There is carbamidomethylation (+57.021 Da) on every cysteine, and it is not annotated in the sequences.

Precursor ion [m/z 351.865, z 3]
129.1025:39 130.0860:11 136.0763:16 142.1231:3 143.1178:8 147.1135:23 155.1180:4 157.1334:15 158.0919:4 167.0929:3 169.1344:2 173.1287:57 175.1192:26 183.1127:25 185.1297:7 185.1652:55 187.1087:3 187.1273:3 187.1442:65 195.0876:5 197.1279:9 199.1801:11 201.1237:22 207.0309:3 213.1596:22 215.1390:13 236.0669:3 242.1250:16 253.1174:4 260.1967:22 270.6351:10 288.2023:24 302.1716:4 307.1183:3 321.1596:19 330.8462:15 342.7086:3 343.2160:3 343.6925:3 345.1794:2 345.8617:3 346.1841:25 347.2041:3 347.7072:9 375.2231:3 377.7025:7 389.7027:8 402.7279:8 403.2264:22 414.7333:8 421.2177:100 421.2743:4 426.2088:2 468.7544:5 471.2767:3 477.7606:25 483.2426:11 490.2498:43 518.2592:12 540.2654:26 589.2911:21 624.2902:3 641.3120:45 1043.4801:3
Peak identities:
m/z 158.0919: y1-NH3
m/z 167.0929: int GH-CO
m/z 173.1287: int LS-CO
m/z 175.1192: y1
m/z 183.1127: int LS-H2O
m/z 185.1652: a2
m/z 187.1442: int LT-CO
m/z 195.0876: int GH
m/z 197.1279: int LT-H2O
m/z 201.1237: int LS
m/z 213.1596: b2
m/z 215.1390: int LT
m/z 242.1250: y4^2+
m/z 270.6351: y5^2+
m/z 302.1716: int SLT
m/z 321.1596: y6^2+
m/z 345.8617: p-H2O^3+
m/z 346.1841: y3
m/z 377.7025: y7^2+
m/z 421.2177: y8^2+
m/z 468.7544: y9-H2O^2+
m/z 477.7606: y9^2+
m/z 483.2426: y4
m/z 540.2654: y5
m/z 624.2902: y6-NH3
m/z 641.3120: y6
Possible identities: {"VLSLTGHGNR": "very high"}
PTMs: none; Molecular formula: C44H76N16O14; Calculated monoisotopic mass: 1052.5727 Da; Matched intensity: 62%; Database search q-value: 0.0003; From protein: Guanine nucleotide-binding protein subunit beta (gpbA, P36408); Position in protein: 312-321; Species: Dictyostelium discoideum; Neutral mass: 1052.573 Da

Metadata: Source species: Dictyostelium discoideum. Sample conditions: strain: AX3; genotype: wild type; treatment: immunoprecipitation with anti-O-Ser-fucose antibody; extract: anti-FOS immunoprecipitate. Digest: trypsin. Mass spectrometer Q Exactive Plus, fragmentation HCD.